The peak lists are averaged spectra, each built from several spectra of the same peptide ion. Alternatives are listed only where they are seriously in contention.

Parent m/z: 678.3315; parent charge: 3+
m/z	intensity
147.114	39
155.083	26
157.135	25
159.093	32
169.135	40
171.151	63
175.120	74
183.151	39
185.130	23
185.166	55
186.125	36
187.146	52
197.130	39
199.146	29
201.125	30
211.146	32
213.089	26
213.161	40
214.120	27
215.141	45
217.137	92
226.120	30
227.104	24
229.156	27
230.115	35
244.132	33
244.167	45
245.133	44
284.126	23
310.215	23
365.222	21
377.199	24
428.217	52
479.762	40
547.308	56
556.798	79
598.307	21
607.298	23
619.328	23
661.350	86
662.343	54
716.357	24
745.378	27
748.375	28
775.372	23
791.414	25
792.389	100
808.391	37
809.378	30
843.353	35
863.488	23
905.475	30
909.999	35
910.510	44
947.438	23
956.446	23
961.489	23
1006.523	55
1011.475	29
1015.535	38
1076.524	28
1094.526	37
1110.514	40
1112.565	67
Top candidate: VVGDHM(ox)GMLATIMNGLAMR (prob. 65%); or VVGDHMGM(ox)LATIMNGLAMR (prob. 35%)
Positional isomers that this scan does not fully resolve.
Fragment assignments for the first candidate: 171.151 [a2], 175.120 [y1], 199.146 [b2], 377.199 [y3], 547.308 [y5], 661.350 [y6], 662.343 [y6 isotope], 775.372 [y7-NH3], 792.389 [y7], 843.353 [b8], 905.475 [y8], 956.446 [b9], 1006.523 [y9], 1110.514 [b11-H2O]

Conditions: Material from Escherichia coli was analysed. MS2 fragmentation method: HCD.